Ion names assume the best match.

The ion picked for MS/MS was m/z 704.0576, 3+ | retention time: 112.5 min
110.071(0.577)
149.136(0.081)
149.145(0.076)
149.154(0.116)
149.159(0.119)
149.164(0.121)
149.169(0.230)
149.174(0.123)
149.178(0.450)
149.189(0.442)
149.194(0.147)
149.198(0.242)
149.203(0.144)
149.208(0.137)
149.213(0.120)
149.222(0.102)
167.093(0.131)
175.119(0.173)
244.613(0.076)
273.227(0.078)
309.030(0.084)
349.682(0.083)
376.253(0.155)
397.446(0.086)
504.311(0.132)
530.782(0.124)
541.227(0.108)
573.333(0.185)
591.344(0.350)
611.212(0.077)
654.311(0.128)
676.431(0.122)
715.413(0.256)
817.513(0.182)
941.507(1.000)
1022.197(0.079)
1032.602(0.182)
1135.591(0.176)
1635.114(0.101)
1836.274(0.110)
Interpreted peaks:
175.119	y1
715.413	y6
941.507	y8
1135.591	y10
376.253	b1
504.311	b2
591.344	b3
817.513	b5
1032.602	b8
530.782	y9-H2O 2+
573.333	b3-H2O
541.227	int. PEGEQ
654.311	int. PEGEQI
110.071	immonium H
Proposed peptides: {"(+304.21)-AQSLLSAGHPEGEQIIR": "confident, 99%"}
Monoisotopic mass: 2109.1503 Da
Precursor error: +0.3 ppm
Bonds covered: 9 of 16
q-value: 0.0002
From protein: Spectrin beta chain, erythrocytic (Sptb, P15508)
Position in protein: 1639-1655
Precursor neutral mass: 2109.151 Da
Order not fixed by the main ion series: S6-A7, P10-E11, G12-I16

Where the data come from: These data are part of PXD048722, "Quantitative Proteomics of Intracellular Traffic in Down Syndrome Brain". The sample was sourced from Mus musculus. The sample: strain: Ts65Dn x B6C3F1 offspring; material: cerebral cortex synaptic fraction; extract: Triton-insoluble synaptic fraction. The digestion used trypsin. The instrument was Orbitrap Fusion.